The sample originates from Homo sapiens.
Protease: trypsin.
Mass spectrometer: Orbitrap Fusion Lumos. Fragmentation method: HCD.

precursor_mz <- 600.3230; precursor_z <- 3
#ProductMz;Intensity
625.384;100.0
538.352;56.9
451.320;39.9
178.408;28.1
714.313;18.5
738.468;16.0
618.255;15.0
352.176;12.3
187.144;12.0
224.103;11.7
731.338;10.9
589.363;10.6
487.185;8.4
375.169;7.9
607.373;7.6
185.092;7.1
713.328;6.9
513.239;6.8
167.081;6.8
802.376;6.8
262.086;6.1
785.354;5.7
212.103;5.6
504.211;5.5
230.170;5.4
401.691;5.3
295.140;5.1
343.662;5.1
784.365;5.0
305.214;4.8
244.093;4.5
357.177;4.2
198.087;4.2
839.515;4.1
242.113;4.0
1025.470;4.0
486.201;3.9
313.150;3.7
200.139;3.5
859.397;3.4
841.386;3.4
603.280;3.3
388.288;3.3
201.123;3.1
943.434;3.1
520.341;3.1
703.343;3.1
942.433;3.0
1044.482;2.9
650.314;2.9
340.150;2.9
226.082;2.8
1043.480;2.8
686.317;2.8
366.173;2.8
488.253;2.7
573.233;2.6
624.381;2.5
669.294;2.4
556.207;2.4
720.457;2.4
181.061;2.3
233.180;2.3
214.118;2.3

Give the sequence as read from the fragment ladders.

With a charge of 3+, the precursor at m/z 600.3230 amounts to 1797.947 Da as a neutral molecule.

For the y series, read from the C-terminus and start from water plus a proton (19.018):
y1 451.320: +432.302 = K(+304.21)
y2 538.352: +87.032 = S
y3 625.384: +87.032 = S
y4 738.468: +113.084 = L/I
y5 839.515: +101.047 = T
Going from the last y ion to the whole peptide (MH+): 959.44 = a gap, not read here

b series from the N-terminal end, starting value H+ (1.007):
b2 244.093: +243.086 = a gap, perhaps D + Q, or E + N, or G + W
b3 357.177: +113.084 = L/I
b4 504.211: +147.034 = M(+15.99)
b5 618.255: +114.044 = N
b6 731.338: +113.083 = L/I
b7 802.376: +71.038 = A
b8 859.397: +57.021 = G

Between the cleavages of b 859.397 and y 839.515, by the precursor mass: 101.05 = T

These singly charged ions give only part of the sequence: [gap 243.086]LM(+15.99)NLAGTTLSSK(+304.21). Leu and Ile weigh the same, so both are written L.

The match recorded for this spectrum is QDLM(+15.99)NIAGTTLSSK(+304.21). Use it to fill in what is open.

- QD: calculated 243.086, observed 243.086
Peptide mass: 1797.947 Da (calculated).

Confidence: almost certain
Peaks accounted for:
- LS internal, 201.123
- b2-18, 226.082
- b2, 244.093
- M(+15.99)N internal, 262.086
- cleaved tag, 305.214
- b3-17, 340.150
- b3, 357.177
- LM(+15.99)N internal, 375.169
- y1, 451.320
- b4-18, 486.201
- b4-17, 487.185
- LM(+15.99)NI internal, 488.253
- b4, 504.211
- y2-18, 520.341
- y2, 538.352
- y3-18, 607.373
- b5, 618.255
- y3, 625.384
- a6, 703.343
- b6-18, 713.328
- b6-17, 714.313
- y4-18, 720.457
- b6, 731.338
- y4, 738.468
- b7-18, 784.365
- b7-17, 785.354
- b7, 802.376
- y5, 839.515
- b8-18, 841.386
- b8, 859.397
- b9-18, 942.433
- b9-18 iso1, 943.434
- b10-18, 1043.480
- b10-18 iso1, 1044.482